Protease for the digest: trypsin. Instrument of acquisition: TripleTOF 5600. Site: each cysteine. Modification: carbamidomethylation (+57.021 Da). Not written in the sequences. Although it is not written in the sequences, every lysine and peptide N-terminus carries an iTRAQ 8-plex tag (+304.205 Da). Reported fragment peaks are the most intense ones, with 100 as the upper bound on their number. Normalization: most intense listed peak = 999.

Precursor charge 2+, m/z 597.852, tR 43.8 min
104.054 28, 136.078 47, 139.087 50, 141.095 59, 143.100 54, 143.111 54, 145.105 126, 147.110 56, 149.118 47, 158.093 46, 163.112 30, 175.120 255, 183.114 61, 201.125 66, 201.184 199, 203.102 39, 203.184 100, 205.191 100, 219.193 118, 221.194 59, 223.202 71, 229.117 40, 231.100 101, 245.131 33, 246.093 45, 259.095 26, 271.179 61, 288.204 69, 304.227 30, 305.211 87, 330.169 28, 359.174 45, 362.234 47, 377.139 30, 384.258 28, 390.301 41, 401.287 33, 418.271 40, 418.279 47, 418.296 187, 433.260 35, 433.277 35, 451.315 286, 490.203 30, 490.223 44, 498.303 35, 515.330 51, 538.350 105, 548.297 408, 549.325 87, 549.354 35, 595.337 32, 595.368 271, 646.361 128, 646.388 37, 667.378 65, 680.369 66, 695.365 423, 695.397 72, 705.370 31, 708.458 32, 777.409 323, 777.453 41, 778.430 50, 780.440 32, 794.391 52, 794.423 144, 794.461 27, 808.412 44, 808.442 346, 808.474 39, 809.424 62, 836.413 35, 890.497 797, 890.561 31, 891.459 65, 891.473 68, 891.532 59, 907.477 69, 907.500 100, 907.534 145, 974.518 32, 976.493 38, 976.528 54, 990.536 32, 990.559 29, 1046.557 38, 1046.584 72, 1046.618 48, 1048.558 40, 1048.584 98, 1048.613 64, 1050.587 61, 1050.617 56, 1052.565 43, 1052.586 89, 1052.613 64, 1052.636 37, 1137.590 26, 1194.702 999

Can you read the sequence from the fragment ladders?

For precursor m/z 597.852 and charge 2+: neutral mass 1193.689 Da.

y ions, from the C-terminus, starting at water plus a proton (19.018):
y1 175.120: +156.102 = R
y2 288.204: +113.084 = L/I
y3 401.287: +113.083 = L/I
y4 515.330: +114.043 = N
y5 646.361: +131.031 = M
y6 777.409: +131.048 = M
Remaining mass between the last y ion and MH+: 417.29 = L/I with the terminal +304.21

b ladder (N-terminus first), start = proton (1.007):
b1 418.296: +417.289 = L/I with the terminal +304.21
b3 680.369: +262.073 = perhaps D + M(+15.99), or M + M (order unknown)
b4 794.423: +114.054 = N
b5 907.500: +113.077 = L/I
MH+ - H2O - last b ion: 269.19 = perhaps L/I + R (order unknown)

Peptide matched to the spectrum: LMMNLLR, computed mass 1193.693 Da. The masses do not tell L from I, so that choice is not read from the ladders.

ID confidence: 99%
Identified fragments: Imm-M (104.054); y_1-17 (158.093); y_1 (175.120); y_2-17 (271.179); y_2 (288.204); intact tag (305.211); y_3-17 (384.258); a_1 (390.301); y_3 (401.287); b_1 (418.296); y_4-17 (498.303); y_4 (515.330); y_5 (646.361); b_3 (680.369); y_6 (777.409); b_4 (794.423); b_5 (907.500); parent (1194.702)